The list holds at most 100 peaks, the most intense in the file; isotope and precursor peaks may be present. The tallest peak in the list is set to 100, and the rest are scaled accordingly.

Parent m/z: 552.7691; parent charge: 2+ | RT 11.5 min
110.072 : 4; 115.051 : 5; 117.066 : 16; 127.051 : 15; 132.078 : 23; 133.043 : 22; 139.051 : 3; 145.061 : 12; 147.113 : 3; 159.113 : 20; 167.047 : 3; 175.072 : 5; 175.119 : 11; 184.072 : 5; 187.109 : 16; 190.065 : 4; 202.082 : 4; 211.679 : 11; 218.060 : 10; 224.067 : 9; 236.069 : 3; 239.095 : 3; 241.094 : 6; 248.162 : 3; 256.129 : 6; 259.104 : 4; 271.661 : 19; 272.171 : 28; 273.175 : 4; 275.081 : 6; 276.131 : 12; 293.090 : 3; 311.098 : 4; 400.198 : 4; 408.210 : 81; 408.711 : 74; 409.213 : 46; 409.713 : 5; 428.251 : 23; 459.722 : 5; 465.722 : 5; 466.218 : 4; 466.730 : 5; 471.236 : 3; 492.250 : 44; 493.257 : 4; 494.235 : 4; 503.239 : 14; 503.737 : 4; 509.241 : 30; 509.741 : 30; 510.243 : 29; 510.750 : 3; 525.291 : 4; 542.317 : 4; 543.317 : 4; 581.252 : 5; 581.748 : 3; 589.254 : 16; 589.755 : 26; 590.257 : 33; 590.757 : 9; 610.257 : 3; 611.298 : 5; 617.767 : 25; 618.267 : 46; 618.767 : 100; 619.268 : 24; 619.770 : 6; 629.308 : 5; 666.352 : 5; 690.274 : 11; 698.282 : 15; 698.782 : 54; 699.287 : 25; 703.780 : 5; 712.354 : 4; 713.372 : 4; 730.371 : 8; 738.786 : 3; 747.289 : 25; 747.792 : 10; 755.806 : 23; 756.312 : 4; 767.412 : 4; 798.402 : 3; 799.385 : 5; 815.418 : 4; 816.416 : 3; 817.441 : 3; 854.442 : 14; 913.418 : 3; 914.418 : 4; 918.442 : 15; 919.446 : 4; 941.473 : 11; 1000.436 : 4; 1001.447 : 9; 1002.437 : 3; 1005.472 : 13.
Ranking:
- VSSTTHPM[Oxidation]TK, 99%
Modifications: oxidation on M8
Monoisotopic mass: 1103.5281 Da
Source protein: Desulfoferrodoxin (rbo, Q18A22)
Organism: Clostridioides difficile
Peak identities:
110.072  immonium H
147.113  y1
159.113  a2
187.109  b2
248.162  y2
256.129  b3-18
428.251  y4-64
459.722  y8^2
492.250  y4
493.257  y4 iso1
494.235  y9-18^2
503.239  y9^2
503.737  y9^2 iso1
611.298  y5-18
629.308  y5
712.354  y6-18
767.412  y7-64
854.442  y8-64
918.442  y8
919.446  y8 iso1
941.473  y9-64
1005.472  y9

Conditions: Biological source: Clostridioides difficile 630. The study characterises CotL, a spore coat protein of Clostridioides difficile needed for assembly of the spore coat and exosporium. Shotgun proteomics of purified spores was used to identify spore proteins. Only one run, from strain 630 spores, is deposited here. Sample conditions: strain: 630; material: spores; extract: total spore proteins, urea 8 M. Enzyme: trypsin. Which instrument and fragmentation? Q Exactive HF and HCD.